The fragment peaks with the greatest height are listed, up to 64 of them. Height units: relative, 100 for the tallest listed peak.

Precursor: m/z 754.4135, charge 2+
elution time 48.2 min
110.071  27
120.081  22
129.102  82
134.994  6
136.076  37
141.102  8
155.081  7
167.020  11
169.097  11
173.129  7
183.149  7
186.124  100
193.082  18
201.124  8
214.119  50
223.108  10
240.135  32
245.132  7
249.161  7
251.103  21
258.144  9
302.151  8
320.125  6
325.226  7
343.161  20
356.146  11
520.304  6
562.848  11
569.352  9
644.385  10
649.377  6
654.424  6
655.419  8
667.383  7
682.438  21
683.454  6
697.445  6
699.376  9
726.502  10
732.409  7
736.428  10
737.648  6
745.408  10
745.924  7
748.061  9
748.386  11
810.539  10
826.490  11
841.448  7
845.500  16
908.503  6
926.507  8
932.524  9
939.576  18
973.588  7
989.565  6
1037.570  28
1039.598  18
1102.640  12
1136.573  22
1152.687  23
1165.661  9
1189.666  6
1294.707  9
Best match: NVEKPVKMLIYSS
P(correct): 0.99
Modifications: none
Calculated monoisotopic mass: 1506.8116 Da
Mass error: +0.6 ppm
Bonds covered: 8 of 12
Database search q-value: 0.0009
Protein: Golgi reassembly-stacking protein 2 (GORASP2, Q9H8Y8)
Species: Homo sapiens
Neutral mass: 1506.812 Da
Stretches of unproven order: N1-V2, P5-V6, K7-M8
Peak assignments:
193.082 → y2
356.146 → y3
841.448 → y7
1037.570 → y9
1165.661 → y10
1294.707 → y11
214.119 → b2
343.161 → b3
667.383 → b6
926.507 → b8
1039.598 → b9
520.304 → b9^2
1152.687 → b10
908.503 → b8-H2O
186.124 → a2
745.408 → p-H2O^2
325.226 → KPV internal
569.352 → PVKML internal
136.076 → immonium Y

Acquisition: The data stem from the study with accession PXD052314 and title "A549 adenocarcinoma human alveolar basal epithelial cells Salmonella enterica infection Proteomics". The study covers Escherichia coli and Homo sapiens. The sample: strain: A549; material: cells. No protease was added before measurement. Mass spectrometer Orbitrap Exploris 480, fragmentation HCD.